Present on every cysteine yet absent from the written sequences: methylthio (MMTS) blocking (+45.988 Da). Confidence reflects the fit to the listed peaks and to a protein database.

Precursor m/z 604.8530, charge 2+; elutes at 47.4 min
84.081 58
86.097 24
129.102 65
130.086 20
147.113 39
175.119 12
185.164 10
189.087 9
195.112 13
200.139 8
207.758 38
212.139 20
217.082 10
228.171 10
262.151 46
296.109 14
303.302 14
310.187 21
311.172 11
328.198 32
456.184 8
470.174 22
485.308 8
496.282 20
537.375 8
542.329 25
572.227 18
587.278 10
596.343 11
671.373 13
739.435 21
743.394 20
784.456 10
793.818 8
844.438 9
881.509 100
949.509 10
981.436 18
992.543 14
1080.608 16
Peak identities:
ion	m/z
y1	147.113
y5	485.308
y6	542.329
y7	671.373
y8	784.456
y9	881.509
y11	1080.608
b2	200.139
b3	328.198
b10	949.509
y1-H2O	129.102
y1-NH3	130.086
y10-NH3	992.543
y10-H2O++	496.282
b3-H2O	310.187
b3-NH3	311.172
precursor-NH3++	596.343
K-NH3 immonium	84.081
L/I immonium	86.097
Best hit: KAQPLEGPAGLK
Reliability: very strong, 99%
Lower-ranked matches: nothing close
Elemental formula: C54H93N15O16; Calculated mass: 1207.6925 Da; Precursor mass error: -0.8 ppm; Share of listed intensity explained: 60%; Cleavages seen: 9 of 11; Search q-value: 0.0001; Taxon: Mus musculus; Precursor neutral mass: 1207.691 Da

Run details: Sample origin: Mus musculus. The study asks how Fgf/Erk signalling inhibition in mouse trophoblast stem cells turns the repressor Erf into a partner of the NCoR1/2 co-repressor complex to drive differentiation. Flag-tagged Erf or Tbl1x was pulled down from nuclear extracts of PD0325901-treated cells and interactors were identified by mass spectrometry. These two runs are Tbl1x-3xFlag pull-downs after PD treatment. Sample conditions: strain: TSGFP trophoblast stem cell line; material: trophoblast stem cells; genotype: Tbl1x-3xFlag overexpression; treatment: PD0325901; dose: 3 µM; extract: anti-FLAG co-immunoprecipitation of nuclear extract, on-bead digest; method: Q Exactive HF. The proteins had been digested by trypsin. Note that fragmentation was by HCD.